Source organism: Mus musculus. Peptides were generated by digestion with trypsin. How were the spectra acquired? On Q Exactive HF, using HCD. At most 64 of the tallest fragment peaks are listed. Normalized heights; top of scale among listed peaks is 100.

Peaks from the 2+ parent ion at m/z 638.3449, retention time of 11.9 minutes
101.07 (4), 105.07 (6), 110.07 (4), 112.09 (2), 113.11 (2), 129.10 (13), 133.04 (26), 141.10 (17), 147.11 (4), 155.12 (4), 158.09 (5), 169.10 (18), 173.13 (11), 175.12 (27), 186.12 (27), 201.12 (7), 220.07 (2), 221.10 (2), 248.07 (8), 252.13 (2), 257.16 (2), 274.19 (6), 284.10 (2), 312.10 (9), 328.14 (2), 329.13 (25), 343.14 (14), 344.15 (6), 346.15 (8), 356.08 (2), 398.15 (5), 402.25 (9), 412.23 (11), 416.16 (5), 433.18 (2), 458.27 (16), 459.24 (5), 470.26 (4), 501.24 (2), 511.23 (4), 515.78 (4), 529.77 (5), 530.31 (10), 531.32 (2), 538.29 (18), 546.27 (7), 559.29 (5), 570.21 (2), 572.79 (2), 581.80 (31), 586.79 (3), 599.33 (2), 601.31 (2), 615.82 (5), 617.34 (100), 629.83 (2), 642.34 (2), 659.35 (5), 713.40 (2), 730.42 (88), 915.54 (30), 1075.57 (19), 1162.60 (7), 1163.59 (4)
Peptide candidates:
* LSC[Carbamidomethyl]K[Carbamidomethyl]ISQQVR, probable
Chemical formula: C52H94N18O17S
Theoretical neutral mass: 1274.6765 Da
Precursor error: -1.0 ppm
Bond coverage: 9 of 9
Protein match: NACHT, LRR and PYD domains-containing protein 3 (Nlrp3, Q8R4B8)
Position in protein: 594-603
Organism: Mus musculus
Measured neutral mass: 1274.675 Da
Peak assignments: y1 175.12, y2 274.19, y3 402.25, y4 530.31, y5 617.34, y6 730.42, y7 915.54, y7++ 458.27, y8 1075.57, y8++ 538.29, y9 1162.60, y9++ 581.80, b2 201.12, b4 546.27, b5 659.35, y1-NH3 158.09, y2-NH3 257.16, y5-H2O 599.33, y6-NH3 713.40, y8-NH3++ 529.77, y9-H2O++ 572.79, b3-H2O 343.14, a2 173.13, parent-NH3++ 629.83, SC[Carbamidomethyl]-CO internal 220.07, SC[Carbamidomethyl] internal 248.07, SQQ internal 344.15, C[Carbamidomethyl]K[Carbamidomethyl] internal 346.15, SC[Carbamidomethyl]K[Carbamidomethyl] internal 433.18, C[Carbamidomethyl]K[Carbamidomethyl]I internal 459.24, imm. Q 101.07, imm. R-NH3 112.09, imm. C(cam) 133.04